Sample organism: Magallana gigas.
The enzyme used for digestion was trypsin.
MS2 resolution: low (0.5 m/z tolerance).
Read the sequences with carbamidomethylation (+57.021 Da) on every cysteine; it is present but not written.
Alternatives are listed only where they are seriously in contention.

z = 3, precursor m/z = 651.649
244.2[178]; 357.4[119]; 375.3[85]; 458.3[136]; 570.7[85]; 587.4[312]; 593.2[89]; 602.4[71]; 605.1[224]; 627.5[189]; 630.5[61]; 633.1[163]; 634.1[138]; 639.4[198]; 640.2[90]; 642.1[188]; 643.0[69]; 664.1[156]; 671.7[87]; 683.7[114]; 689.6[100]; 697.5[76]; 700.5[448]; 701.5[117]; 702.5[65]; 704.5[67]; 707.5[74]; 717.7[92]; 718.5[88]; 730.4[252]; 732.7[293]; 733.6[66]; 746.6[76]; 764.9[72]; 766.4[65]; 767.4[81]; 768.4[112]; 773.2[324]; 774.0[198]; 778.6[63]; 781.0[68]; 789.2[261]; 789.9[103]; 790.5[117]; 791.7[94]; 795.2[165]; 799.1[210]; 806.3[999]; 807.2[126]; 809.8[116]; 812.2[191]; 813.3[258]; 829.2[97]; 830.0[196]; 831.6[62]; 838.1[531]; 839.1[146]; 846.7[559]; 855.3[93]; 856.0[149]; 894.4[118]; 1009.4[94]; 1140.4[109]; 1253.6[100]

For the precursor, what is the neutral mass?
1951.925 Da, calculated as (m/z − 1.00728) × 3.

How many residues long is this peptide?
It contains 17 residues.

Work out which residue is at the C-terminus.
It is lysine (K).

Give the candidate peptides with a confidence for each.
DYQDAAMVDMILETLPK (99%)

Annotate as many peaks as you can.
244.2 -> y2 | 357.4 -> y3 | 458.3 -> y4 | 570.7 -> b10++ | 587.4 -> y5 | 593.2 -> b5 | 627.5 -> b11++ | 664.1 -> b6 | 683.7 -> b12++ | 700.5 -> y6 | 701.5 -> y6 M+1 | 707.5 -> y13-H2O++ | 764.9 -> y14-H2O++ | 789.9 -> b14-H2O++ | 795.2 -> b7 | 799.1 -> b14++ | 813.3 -> y7 | 838.1 -> y15++ | 846.7 -> b15-H2O++ | 855.3 -> b15++ | 894.4 -> b8 | 1009.4 -> b9 | 1140.4 -> b10 | 1253.6 -> b11

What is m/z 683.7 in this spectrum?
That peak, m/z 683.7, is b12++: the first 12 residues (DYQDAAMVDMIL), charge 2+.